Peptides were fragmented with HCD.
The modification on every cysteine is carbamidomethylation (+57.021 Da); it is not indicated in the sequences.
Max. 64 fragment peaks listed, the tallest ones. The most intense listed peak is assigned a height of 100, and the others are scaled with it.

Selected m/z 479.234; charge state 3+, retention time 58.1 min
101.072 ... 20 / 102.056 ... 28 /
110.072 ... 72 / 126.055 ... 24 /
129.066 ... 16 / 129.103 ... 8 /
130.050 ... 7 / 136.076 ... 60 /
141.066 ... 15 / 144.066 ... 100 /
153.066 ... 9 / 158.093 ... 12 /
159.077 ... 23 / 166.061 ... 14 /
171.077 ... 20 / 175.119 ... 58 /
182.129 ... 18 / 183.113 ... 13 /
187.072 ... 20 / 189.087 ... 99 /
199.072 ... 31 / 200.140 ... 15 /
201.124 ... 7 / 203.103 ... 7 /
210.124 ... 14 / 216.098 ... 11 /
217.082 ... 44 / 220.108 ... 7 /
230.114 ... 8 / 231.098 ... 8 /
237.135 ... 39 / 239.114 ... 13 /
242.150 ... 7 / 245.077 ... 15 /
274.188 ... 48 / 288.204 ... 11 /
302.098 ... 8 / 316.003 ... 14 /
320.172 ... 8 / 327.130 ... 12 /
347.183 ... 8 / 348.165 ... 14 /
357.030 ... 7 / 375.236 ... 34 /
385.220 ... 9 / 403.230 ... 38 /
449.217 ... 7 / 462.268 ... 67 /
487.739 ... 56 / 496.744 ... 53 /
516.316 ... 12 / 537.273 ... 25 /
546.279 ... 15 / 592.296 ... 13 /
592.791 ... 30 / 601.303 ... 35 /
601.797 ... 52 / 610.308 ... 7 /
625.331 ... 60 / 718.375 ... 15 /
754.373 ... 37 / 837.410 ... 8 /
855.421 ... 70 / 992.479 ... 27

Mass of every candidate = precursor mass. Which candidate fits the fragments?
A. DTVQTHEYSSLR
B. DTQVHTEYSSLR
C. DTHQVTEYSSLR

Choice B, DTQVHTEYSSLR. Ion types: b and y; matched: 10 for A, 12 for B and 9 for C.

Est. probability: 99%
Fragment assignments:
Q immonium: 101.072
E immonium: 102.056
H immonium: 110.072
Y immonium: 136.076
y(1)-17: 158.093
y(1): 175.119
int SL-18: 183.113
a(2): 189.087
b(2)-18: 199.072
int SL: 201.124
int TE-28: 203.103
b(2): 217.082
int TQ: 230.114
int TE: 231.098
int VH: 237.135
int HT: 239.114
y(2): 288.204
b(3)-18: 327.130
y(3): 375.236
y(4): 462.268
y(8)-18^2: 487.739
y(8)^2: 496.744
y(9)-18^2: 537.273
y(9)^2: 546.279
y(10)-18^2: 601.303
y(10)-17^2: 601.797
y(10)^2: 610.308
y(5): 625.331
y(6): 754.373
y(7)-18: 837.410
y(7): 855.421
y(8): 992.479